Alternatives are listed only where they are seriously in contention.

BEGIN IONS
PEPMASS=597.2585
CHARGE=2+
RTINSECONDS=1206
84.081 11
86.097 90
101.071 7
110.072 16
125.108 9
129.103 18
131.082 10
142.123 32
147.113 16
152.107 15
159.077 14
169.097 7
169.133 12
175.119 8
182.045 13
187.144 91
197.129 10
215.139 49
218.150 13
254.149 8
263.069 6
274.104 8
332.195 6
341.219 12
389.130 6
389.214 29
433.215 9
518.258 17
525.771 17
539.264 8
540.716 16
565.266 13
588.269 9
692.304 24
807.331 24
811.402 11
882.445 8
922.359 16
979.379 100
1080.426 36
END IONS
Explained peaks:
  147.113 y1
  218.150 y2
  332.195 y3
  389.214 y4
  518.258 y5
  692.304 y6
  807.331 y7
  922.359 y8
  979.379 y9
  1080.426 y10
  540.716 y10 2+
  215.139 b2
  129.103 y1-H2O
  197.129 b2-H2O
  254.149 b3-H2O
  187.144 a2
  131.082 TG-CO internal
  159.077 TG internal
  274.104 TGD internal
  389.130 TGDD internal
  84.081 imm. K-NH3
  86.097 imm. L/I
Match: LTGDDC(+71.04)EGNAK, 90%
Modifications: propionamide on C6 | Chemical formula: C46H76N14O21S | Monoisotopic mass: 1192.5030 Da | Mass error: -0.5 ppm | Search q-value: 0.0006 | Protein match: Mannuronan C-5-epimerase 4 (MEP4, D8LC73) | Position in protein: 574-584 | Organism: Ectocarpus siliculosus | Neutral mass: 1192.502 Da | Order not fixed by the main ion series: none

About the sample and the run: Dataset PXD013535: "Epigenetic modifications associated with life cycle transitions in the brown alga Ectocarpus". The specimen is from Ectocarpus siliculosus. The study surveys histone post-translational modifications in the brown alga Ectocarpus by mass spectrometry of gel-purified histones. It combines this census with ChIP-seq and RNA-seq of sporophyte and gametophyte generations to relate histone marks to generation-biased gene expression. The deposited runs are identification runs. Proteins were proteolysed with trypsin. Fragment spectra were generated by HCD and measured on Q Exactive HF-X.